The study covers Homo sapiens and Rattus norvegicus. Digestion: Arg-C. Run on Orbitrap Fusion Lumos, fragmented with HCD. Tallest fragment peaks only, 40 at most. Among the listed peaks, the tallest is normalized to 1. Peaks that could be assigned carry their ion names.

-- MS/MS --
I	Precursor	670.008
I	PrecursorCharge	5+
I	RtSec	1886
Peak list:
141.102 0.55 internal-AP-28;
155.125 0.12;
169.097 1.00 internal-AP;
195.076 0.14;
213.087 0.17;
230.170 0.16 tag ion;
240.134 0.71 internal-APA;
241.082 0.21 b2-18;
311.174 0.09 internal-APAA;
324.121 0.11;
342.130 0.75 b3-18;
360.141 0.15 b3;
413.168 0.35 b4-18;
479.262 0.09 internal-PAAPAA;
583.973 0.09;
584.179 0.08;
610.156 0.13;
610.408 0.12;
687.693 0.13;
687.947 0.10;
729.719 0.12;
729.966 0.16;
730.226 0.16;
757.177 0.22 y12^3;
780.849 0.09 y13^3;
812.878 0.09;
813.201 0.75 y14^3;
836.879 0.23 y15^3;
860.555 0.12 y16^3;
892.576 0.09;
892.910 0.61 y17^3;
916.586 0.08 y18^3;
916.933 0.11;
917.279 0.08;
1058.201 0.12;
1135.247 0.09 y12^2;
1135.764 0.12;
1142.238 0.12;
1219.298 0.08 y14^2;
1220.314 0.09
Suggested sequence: [Acetyl]-SETAPAAPAAPAPAEK[TMT6plex]TPVK[TMT6plex]K[TMT6plex]K[TMT6plex]AR
Confidence in the match: high
Other candidates: n/a
Modified residues: acetylation on the N-terminus, a TMT 6/10/11-plex tag on K16, a TMT 6/10/11-plex tag on K20, a TMT 6/10/11-plex tag on K21 and a TMT 6/10/11-plex tag on K22; Molecular formula: C139[13C]16H261N35[15N]4O41; Calculated monoisotopic mass: 3344.9955 Da; Order not shown by the fragments: S1-T3, A4-A6, P13-R24